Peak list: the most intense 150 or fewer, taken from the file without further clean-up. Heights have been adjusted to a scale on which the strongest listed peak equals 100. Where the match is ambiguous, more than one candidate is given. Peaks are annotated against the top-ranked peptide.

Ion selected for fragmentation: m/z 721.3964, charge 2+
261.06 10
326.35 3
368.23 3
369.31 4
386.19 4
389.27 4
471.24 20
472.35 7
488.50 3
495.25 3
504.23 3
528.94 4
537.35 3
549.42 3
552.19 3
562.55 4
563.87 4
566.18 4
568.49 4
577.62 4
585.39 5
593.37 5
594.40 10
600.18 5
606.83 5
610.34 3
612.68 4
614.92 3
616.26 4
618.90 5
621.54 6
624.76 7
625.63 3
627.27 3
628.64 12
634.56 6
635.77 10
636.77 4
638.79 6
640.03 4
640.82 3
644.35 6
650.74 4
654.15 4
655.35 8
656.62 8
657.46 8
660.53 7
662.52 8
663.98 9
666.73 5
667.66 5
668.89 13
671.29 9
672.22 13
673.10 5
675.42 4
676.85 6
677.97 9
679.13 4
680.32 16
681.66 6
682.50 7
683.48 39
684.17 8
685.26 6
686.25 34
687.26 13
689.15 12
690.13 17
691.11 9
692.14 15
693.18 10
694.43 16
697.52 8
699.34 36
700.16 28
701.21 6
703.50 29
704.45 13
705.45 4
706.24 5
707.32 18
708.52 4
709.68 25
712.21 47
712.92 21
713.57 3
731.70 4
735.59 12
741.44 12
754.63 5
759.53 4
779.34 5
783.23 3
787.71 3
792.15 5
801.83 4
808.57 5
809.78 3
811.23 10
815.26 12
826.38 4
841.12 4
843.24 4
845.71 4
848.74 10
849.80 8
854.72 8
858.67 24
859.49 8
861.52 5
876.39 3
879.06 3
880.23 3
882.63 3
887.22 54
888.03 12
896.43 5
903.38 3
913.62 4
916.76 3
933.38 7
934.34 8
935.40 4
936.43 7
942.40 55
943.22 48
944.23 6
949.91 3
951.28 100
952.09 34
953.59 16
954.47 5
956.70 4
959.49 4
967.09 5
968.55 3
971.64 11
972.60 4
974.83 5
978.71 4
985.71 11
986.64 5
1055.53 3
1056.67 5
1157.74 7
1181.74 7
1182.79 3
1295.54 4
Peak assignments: 261.06 (y2) | 471.24 (y4) | 735.59 (y6) | 985.71 (y8) | 1056.67 (y9) | 386.19 (b3) | 594.40 (b5) | 707.32 (b6) | 808.57 (b7) | 971.64 (b8) | 1181.74 (b10) | 953.59 (b8-H2O) | 712.21 (precursor-H2O²⁺) | 472.35 (y4 isotope) | 972.60 (b8 isotope) | 986.64 (y8 isotope) | 1182.79 (b10 isotope)
Assignment: (cam)-LNTAHITYPLNK (confidence 0.85)
PTMs: carbamidomethylation on the N-terminus; Theoretical neutral mass: 1440.7725 Da; Error: +4.0 ppm; Explained intensity: 14%; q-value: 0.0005

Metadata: This one is from Staphylococcus aureus subsp. aureus str. Newman. Recorded for this sample: strain: Newman; material: cells; medium: chemically defined medium without methionine; treatment: methionine addition after methionine deprivation; dose: 10 mM methionine; time: 60 min after methionine addition; method: Orbitrap Elite, label-free. Enzyme used for proteolysis: trypsin. Peptides were fragmented with CID. MS2 resolution: low (0.5 m/z tolerance).